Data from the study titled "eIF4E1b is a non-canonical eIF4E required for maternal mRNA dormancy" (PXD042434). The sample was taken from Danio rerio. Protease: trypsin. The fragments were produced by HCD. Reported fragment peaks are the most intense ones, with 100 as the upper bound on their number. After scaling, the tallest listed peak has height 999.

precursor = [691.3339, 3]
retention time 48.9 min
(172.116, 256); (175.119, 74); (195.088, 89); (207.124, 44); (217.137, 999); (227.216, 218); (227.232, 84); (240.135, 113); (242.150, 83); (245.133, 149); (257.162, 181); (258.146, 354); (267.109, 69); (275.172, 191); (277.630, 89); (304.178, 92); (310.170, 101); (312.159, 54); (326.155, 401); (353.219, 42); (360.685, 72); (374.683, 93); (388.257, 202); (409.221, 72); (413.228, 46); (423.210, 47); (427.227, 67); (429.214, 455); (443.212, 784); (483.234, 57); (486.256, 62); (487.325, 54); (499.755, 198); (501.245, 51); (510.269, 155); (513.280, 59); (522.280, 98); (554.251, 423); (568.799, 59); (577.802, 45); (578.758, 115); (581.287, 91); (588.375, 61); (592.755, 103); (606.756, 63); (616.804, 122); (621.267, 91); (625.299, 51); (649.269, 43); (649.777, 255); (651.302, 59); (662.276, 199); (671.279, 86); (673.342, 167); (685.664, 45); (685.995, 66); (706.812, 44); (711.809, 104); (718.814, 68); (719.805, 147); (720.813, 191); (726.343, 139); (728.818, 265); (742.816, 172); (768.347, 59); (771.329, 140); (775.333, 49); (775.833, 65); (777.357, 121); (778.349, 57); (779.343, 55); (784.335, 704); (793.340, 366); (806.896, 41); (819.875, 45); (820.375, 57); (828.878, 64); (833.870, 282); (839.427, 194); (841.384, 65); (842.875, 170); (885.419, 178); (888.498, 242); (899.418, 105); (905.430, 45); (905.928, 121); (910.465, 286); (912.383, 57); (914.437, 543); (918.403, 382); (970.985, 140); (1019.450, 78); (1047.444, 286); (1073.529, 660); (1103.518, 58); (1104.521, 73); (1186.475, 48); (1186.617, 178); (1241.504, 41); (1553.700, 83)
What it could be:
  MISEGREDEHGGWTVIQK (prob. 99%)
PTMs: none | Molecular formula: C88H138N26O30S | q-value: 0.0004 | Measured neutral mass: 2070.980 Da | Specificity: one end was not made by the enzyme | Stretches of unproven order: S3-D8, Q17-K18
Fragment annotation:
y2+: 275.172
y3+: 388.257
y4+: 487.325
y5+: 588.375
y8+: 888.498
y9++: 513.280
y10++: 577.802
y16++: 914.437
y17++: 970.985
b2+: 245.133
b8+: 918.403
b9+: 1047.444
b10++: 592.755
b11++: 621.267
b12++: 649.777
b13++: 742.816
b14++: 793.340
b15++: 842.875
b16++: 899.418
y2-H2O+: 257.162
y2-NH3+: 258.146
y10-H2O++: 568.799
y16-H2O++: 905.430
y16-NH3++: 905.928
b14-H2O++: 784.335
b15-H2O++: 833.870
a2+: 217.137
a9+: 1019.450
precursor-NH3+++: 685.664
int HG: 195.088
int IQ: 242.150
int EH: 267.109
precursor-NH3+++ M+1: 685.995